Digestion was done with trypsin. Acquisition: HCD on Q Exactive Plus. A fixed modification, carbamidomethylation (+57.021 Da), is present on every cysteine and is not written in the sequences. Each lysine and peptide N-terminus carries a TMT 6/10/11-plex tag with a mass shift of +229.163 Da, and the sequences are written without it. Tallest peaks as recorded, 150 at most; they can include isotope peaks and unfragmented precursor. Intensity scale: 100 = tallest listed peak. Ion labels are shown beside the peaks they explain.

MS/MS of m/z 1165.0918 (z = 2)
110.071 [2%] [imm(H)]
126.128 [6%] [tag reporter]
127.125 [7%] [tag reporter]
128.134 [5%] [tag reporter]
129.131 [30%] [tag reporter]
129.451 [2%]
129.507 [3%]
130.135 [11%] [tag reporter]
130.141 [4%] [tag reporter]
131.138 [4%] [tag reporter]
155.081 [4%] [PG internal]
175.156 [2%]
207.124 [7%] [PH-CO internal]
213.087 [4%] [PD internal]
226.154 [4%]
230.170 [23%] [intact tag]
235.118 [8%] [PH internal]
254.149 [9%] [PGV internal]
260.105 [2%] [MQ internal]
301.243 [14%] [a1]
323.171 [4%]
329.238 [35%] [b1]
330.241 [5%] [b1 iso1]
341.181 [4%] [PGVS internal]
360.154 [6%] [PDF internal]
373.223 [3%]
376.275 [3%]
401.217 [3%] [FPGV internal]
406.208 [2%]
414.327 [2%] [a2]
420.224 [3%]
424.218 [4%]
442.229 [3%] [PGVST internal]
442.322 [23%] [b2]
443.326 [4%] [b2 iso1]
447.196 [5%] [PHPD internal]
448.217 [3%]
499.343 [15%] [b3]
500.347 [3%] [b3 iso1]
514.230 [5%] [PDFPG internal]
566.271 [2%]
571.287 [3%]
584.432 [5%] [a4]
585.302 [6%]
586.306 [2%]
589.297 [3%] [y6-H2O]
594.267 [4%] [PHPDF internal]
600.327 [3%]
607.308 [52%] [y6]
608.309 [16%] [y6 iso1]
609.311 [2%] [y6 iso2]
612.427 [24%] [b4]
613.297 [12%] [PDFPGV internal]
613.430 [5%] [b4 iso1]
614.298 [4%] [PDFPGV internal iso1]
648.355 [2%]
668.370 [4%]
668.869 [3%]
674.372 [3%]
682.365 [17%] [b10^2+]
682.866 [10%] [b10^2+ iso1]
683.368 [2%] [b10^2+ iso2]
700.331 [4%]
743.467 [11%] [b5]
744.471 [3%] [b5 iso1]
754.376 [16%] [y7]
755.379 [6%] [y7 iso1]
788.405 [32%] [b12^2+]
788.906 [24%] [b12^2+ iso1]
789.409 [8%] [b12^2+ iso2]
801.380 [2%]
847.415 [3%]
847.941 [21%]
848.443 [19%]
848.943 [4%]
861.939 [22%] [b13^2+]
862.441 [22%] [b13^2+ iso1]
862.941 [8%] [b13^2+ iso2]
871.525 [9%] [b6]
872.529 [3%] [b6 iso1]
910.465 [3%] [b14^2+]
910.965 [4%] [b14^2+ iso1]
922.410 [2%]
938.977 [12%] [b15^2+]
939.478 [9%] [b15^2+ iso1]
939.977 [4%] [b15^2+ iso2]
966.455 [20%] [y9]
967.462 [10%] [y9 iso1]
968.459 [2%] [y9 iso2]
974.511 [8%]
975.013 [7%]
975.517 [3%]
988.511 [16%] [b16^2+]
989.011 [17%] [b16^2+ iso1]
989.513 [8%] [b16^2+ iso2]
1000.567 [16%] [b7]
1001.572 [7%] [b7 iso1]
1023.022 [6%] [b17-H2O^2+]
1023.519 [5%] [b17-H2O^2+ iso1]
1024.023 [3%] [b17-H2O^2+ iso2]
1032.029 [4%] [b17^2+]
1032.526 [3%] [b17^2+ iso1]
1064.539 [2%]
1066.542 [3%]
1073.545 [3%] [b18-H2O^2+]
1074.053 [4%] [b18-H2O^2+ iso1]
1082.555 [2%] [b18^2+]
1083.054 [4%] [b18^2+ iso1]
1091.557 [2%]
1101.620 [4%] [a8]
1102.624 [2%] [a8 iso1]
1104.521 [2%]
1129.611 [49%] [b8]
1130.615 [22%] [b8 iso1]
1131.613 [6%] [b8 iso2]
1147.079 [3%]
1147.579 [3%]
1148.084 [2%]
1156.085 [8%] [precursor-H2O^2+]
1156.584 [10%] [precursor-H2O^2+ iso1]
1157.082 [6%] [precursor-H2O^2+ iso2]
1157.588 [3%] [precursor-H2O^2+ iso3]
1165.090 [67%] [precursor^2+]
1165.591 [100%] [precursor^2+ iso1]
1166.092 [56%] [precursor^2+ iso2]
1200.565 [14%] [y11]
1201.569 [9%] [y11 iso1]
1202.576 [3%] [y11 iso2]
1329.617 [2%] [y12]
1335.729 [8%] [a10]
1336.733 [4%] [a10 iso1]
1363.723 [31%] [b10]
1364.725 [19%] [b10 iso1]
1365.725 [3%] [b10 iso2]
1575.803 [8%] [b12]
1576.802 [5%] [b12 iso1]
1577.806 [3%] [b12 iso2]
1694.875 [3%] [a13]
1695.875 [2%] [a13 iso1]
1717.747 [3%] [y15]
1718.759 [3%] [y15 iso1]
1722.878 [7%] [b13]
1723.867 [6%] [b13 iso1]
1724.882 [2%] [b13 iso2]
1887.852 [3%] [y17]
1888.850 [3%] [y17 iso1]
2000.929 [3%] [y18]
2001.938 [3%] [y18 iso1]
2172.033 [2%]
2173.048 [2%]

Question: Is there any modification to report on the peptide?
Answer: The answer is no.

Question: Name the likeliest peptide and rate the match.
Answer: VLGIMQEEPHPDFPGVSTF, 99%

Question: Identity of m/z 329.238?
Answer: Ion: b1. m/z: 329.238. Corresponds to the first residue (V), charge 1+.

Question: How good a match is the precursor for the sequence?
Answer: Referenced to the computed m/z of 1165.0904, the error is +1.2 ppm.